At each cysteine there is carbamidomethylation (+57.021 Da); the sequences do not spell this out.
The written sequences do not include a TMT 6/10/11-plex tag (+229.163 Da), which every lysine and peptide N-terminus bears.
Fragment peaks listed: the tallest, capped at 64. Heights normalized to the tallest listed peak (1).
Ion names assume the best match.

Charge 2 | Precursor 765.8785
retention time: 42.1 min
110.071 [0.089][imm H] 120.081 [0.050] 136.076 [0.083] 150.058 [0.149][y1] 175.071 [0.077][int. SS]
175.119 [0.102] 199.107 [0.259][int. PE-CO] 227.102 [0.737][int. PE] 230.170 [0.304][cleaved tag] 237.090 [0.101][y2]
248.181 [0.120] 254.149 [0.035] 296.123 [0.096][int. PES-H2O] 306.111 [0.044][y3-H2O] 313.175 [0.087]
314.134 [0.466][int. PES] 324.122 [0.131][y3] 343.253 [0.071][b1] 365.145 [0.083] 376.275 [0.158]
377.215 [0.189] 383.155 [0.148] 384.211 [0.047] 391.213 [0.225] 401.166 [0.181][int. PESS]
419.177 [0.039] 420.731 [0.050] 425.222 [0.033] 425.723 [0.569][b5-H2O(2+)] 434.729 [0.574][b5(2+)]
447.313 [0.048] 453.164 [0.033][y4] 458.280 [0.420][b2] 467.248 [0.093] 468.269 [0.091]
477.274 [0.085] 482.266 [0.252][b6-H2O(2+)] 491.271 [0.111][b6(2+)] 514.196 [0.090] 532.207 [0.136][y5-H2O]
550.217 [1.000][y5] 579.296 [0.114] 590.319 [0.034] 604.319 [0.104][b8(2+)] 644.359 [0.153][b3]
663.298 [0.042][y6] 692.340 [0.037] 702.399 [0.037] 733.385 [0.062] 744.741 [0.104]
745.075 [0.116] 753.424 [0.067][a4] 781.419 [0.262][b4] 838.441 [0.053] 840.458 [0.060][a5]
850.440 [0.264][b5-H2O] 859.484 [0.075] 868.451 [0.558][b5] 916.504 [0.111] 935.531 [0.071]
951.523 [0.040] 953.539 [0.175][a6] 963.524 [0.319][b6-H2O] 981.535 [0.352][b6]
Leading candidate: LDWHSIPESSM (prob. 0.99)
Precursor mass error: +2.4 ppm
Bonds covered: 10 of 10
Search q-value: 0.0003
Taxon: Oceanidesulfovibrio marinus
Precursor neutral mass: 1529.742 Da
Stretches of unproven order: none

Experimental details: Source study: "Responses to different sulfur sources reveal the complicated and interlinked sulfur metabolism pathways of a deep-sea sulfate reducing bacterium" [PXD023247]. The origin of the sample is Oceanidesulfovibrio marinus. Conditions of this sample: run type: fraction series; strain: CS1; material: cells. Enzymatic digestion was performed using trypsin. Precursors were fragmented using HCD; instrument: Q Exactive Plus.